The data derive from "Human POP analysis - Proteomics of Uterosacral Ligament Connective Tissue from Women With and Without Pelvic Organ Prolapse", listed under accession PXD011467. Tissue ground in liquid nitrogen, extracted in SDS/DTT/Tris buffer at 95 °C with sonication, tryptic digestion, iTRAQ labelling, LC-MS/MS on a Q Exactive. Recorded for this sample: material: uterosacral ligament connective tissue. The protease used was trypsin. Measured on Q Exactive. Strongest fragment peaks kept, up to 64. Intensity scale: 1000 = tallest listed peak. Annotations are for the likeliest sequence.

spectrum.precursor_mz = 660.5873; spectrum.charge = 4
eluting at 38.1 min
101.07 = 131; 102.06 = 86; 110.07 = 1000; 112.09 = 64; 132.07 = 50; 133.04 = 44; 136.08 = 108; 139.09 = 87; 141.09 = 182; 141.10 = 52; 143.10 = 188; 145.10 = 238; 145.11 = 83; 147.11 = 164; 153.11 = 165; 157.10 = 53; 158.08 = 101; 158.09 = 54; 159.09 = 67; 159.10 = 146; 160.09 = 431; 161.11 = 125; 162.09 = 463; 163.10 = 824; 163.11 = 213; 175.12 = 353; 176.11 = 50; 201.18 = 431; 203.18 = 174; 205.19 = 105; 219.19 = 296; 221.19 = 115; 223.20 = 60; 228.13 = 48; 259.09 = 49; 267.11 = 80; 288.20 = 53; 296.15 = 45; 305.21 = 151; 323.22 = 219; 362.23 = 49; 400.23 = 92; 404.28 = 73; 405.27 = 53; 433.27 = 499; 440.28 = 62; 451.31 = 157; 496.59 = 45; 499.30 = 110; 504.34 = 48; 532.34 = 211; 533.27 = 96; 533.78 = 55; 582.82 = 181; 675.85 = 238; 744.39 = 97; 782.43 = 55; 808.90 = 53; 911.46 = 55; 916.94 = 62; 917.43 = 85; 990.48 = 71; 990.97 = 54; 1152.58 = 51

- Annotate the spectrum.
  175.12: y1, 499.30: y4, 400.23: y7²⁺, 533.27: y9²⁺, 582.82: y10²⁺, 675.85: y11²⁺, 744.39: y12²⁺, 496.59: y12³⁺, 808.90: y13²⁺, 916.94: y15²⁺, 990.48: y16²⁺, 433.27: b1, 532.34: b2, 1152.58: b7, 158.09: y1-NH3, 782.43: y7-NH3, 911.46: y8-NH3, 405.27: a1, 504.34: a2, 101.07: Q immonium, 102.06: E immonium, 110.07: H immonium, 112.09: R-NH3 immonium, 159.09: W immonium, 917.43: y15²⁺+i

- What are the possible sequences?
    [iTRAQ8plex]-QVQFSEEHWVHESGRPVQR (confidence 99%)

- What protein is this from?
  Basement membrane-specific heparan sulfate proteoglycan core protein (HSPG2, P98160), residues 661 to 679.

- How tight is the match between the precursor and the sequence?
  The m/z calculates to 660.5900, so the error is -4.0 ppm.

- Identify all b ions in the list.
  b1, b2 and b7.

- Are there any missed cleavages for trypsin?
  No.